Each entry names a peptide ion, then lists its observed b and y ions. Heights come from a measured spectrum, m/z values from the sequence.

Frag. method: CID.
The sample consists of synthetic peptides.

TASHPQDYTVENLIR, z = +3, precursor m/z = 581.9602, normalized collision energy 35
Mz 173.092 Int 2 b2
Mz 175.119 Int 5 y1
Mz 199.095 Int 2 b4++
Mz 201.147 Int 3 y3++
Mz 258.169 Int 4 y4++
Mz 260.124 Int 2 b3
Mz 288.203 Int 25 y2
Mz 322.690 Int 8 y5++
Mz 369.164 Int 5 b7++
Mz 372.224 Int 13 y6++
Mz 397.183 Int 5 b4
Mz 401.287 Int 10 y3
Mz 422.748 Int 14 y7++
Mz 450.696 Int 16 b8++
Mz 494.236 Int 58 b5
Mz 501.220 Int 36 b9++
Mz 504.280 Int 11 y8++
Mz 515.330 Int 47 y4
Mz 550.754 Int 54 b10++
Mz 615.275 Int 35 b11++
Mz 622.294 Int 4 b6
Mz 644.373 Int 100 y5
Mz 672.297 Int 14 b12++
Mz 674.349 Int 10 y11++
Mz 728.839 Int 49 b13++
Mz 737.321 Int 7 b7
Mz 743.441 Int 43 y6
Mz 785.381 Int 28 b14++
Mz 786.394 Int 29 y13++
Mz 844.489 Int 20 y7
Mz 900.385 Int 11 b8
Mz 1001.432 Int 21 b9
Mz 1007.552 Int 1 y8
Mz 1100.501 Int 5 b10
Mz 1122.579 Int 1 y9
Mz 1229.543 Int 1 b11
Mz 1343.586 Int 1 b12
Mz 1456.670 Int 1 b13

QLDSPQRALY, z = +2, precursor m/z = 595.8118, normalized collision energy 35
Mz 182.081 Int 10 y1
Mz 242.150 Int 6 b2
Mz 295.165 Int 16 y2
Mz 325.685 Int 1 y5++
Mz 357.177 Int 4 b3
Mz 366.202 Int 3 y3
Mz 374.211 Int 8 y6++
Mz 413.214 Int 6 b7++
Mz 417.727 Int 3 y7++
Mz 444.209 Int 4 b4
Mz 448.733 Int 25 b8++
Mz 475.241 Int 1 y8++
Mz 505.275 Int 100 b9++
Mz 522.303 Int 9 y4
Mz 541.262 Int 1 b5
Mz 650.362 Int 2 y5
Mz 669.320 Int 1 b6
Mz 747.415 Int 22 y6
Mz 825.421 Int 4 b7
Mz 834.447 Int 11 y7
Mz 896.458 Int 17 b8
Mz 949.474 Int 16 y8
Mz 1009.543 Int 8 b9
Mz 1062.558 Int 1 y9

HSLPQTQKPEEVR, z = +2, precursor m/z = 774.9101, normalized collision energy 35
Mz 225.098 Int 6 b2
Mz 274.187 Int 6 y2
Mz 338.182 Int 6 b3
Mz 379.214 Int 3 y6++
Mz 403.230 Int 2 y3
Mz 435.235 Int 2 b4
Mz 563.294 Int 1 b5
Mz 606.323 Int 21 y10++
Mz 629.325 Int 22 y5
Mz 638.320 Int 6 b11++
Mz 662.865 Int 12 y11++
Mz 664.341 Int 2 b6
Mz 706.381 Int 14 y12++
Mz 757.420 Int 100 y6
Mz 792.400 Int 8 b7
Mz 885.479 Int 4 y7
Mz 920.495 Int 10 b8
Mz 986.527 Int 3 y8
Mz 1114.585 Int 3 y9
Mz 1146.590 Int 2 b10
Mz 1211.638 Int 49 y10
Mz 1275.633 Int 7 b11
Mz 1324.722 Int 6 y11
Mz 1374.701 Int 1 b12

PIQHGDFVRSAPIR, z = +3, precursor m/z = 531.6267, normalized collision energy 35
Mz 175.119 Int 2 y1
Mz 193.132 Int 1 y3++
Mz 211.144 Int 7 b2
Mz 267.145 Int 1 b5++
Mz 272.166 Int 1 y5++
Mz 288.203 Int 1 y2
Mz 324.659 Int 1 b6++
Mz 339.203 Int 8 b3
Mz 350.217 Int 2 y6++
Mz 385.256 Int 2 y3
Mz 398.193 Int 1 b7++
Mz 399.751 Int 1 y7++
Mz 456.293 Int 48 y4
Mz 473.285 Int 30 y8++
Mz 476.262 Int 4 b4
Mz 525.778 Int 4 b9++
Mz 543.325 Int 2 y5
Mz 559.309 Int 21 y10++
Mz 569.294 Int 1 b10++
Mz 604.812 Int 3 b11++
Mz 627.839 Int 46 y11++
Mz 648.310 Int 10 b6
Mz 653.339 Int 2 b12++
Mz 691.868 Int 100 y12++
Mz 699.426 Int 1 y6
Mz 709.881 Int 7 b13++
Mz 748.410 Int 13 y13++
Mz 795.378 Int 1 b7
Mz 798.494 Int 1 y7
Mz 894.447 Int 1 b8
Mz 945.563 Int 1 y8
Mz 1060.590 Int 1 y9
Mz 1117.611 Int 1 y10
Mz 1208.617 Int 1 b11
Mz 1254.670 Int 1 y11

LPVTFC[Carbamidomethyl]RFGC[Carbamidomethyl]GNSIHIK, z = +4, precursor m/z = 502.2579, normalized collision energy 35
Mz 147.113 Int 2 y1
Mz 199.132 Int 8 y3++
Mz 211.144 Int 10 b2
Mz 237.810 Int 1 y6+++
Mz 256.817 Int 2 y7+++
Mz 260.197 Int 5 y2
Mz 299.190 Int 3 y5++
Mz 310.160 Int 5 y8+++
Mz 310.213 Int 5 b3
Mz 329.168 Int 1 y9+++
Mz 356.211 Int 5 y6++
Mz 378.190 Int 1 y10+++
Mz 384.722 Int 3 y7++
Mz 397.256 Int 13 y3
Mz 411.260 Int 5 b4
Mz 430.224 Int 3 y11+++
Mz 437.734 Int 12 b7++
Mz 483.568 Int 42 y12+++
Mz 493.248 Int 87 y9++
Mz 510.340 Int 8 y4
Mz 511.268 Int 4 b8++
Mz 532.591 Int 17 y13+++
Mz 558.329 Int 11 b5
Mz 566.273 Int 34 y14+++
Mz 582.945 Int 23 b15+++
Mz 597.372 Int 19 y5
Mz 599.296 Int 70 y15+++
Mz 619.794 Int 7 b10++
Mz 620.640 Int 13 b16+++
Mz 631.647 Int 100 y16+++
Mz 644.833 Int 8 y11++
Mz 648.305 Int 7 b11++
Mz 705.326 Int 8 b12++
Mz 711.415 Int 5 y6
Mz 718.359 Int 1 b6
Mz 724.848 Int 20 y12++
Mz 748.842 Int 7 b13++
Mz 768.436 Int 13 y7
Mz 798.382 Int 23 y13++
Mz 805.384 Int 2 b14++
Mz 848.906 Int 13 y14++
Mz 873.914 Int 3 b15++
Mz 874.460 Int 7 b7
Mz 898.440 Int 1 y15++
Mz 928.467 Int 1 y8
Mz 985.488 Int 1 y9
Mz 1078.550 Int 1 b9
Mz 1132.557 Int 1 y10
Mz 1496.677 Int 1 b13

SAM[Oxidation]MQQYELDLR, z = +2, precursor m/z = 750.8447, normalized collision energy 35
Mz 288.203 Int 35 y2
Mz 306.112 Int 11 b3
Mz 403.230 Int 26 y3
Mz 437.152 Int 8 b4
Mz 516.314 Int 41 y4
Mz 532.772 Int 3 y8++
Mz 565.211 Int 17 b5
Mz 598.292 Int 1 y9++
Mz 645.357 Int 43 y5
Mz 671.810 Int 100 y10++
Mz 693.269 Int 31 b6
Mz 707.329 Int 10 y11++
Mz 808.420 Int 64 y6
Mz 856.333 Int 24 b7
Mz 936.479 Int 59 y7
Mz 985.375 Int 27 b8
Mz 1064.537 Int 49 y8
Mz 1098.459 Int 27 b9
Mz 1195.578 Int 41 y9
Mz 1213.486 Int 30 b10
Mz 1326.570 Int 13 b11
Mz 1342.613 Int 1 y10

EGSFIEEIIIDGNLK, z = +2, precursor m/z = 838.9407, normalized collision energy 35
Mz 260.197 Int 2 y2
Mz 274.103 Int 2 b3
Mz 374.240 Int 4 y3
Mz 421.172 Int 3 b4
Mz 431.261 Int 27 y4
Mz 443.274 Int 1 y8++
Mz 534.256 Int 10 b5
Mz 546.288 Int 63 y5
Mz 572.316 Int 1 y10++
Mz 659.372 Int 87 y6
Mz 663.298 Int 8 b6
Mz 702.393 Int 4 y12++
Mz 745.909 Int 3 y13++
Mz 772.456 Int 97 y7
Mz 774.419 Int 29 y14++
Mz 792.341 Int 12 b7
Mz 885.540 Int 40 y8
Mz 905.425 Int 28 b8
Mz 1014.583 Int 43 y9
Mz 1018.509 Int 37 b9
Mz 1131.593 Int 24 b10
Mz 1143.626 Int 100 y10
Mz 1246.620 Int 14 b11
Mz 1256.710 Int 23 y11
Mz 1303.642 Int 3 b12
Mz 1403.778 Int 6 y12
Mz 1417.685 Int 3 b13
Mz 1490.810 Int 1 y13
Mz 1530.769 Int 5 b14
Mz 1547.832 Int 1 y14

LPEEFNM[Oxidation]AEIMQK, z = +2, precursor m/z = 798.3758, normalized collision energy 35
Mz 275.171 Int 17 y2
Mz 340.187 Int 12 b3
Mz 360.191 Int 6 y6++
Mz 406.212 Int 32 y3
Mz 433.709 Int 4 y7++
Mz 469.229 Int 31 b4
Mz 519.296 Int 44 y4
Mz 616.298 Int 25 b5
Mz 648.339 Int 37 y5
Mz 693.307 Int 27 y11++
Mz 719.376 Int 62 y6
Mz 730.341 Int 17 b6
Mz 741.834 Int 100 y12++
Mz 866.411 Int 19 y7
Mz 877.376 Int 12 b7
Mz 948.413 Int 19 b8
Mz 980.454 Int 43 y8
Mz 1077.456 Int 39 b9
Mz 1127.522 Int 44 y9
Mz 1190.540 Int 48 b10
Mz 1256.565 Int 31 y10
Mz 1321.580 Int 34 b11
Mz 1385.608 Int 22 y11
Mz 1449.639 Int 14 b12
Mz 1482.660 Int 1 y12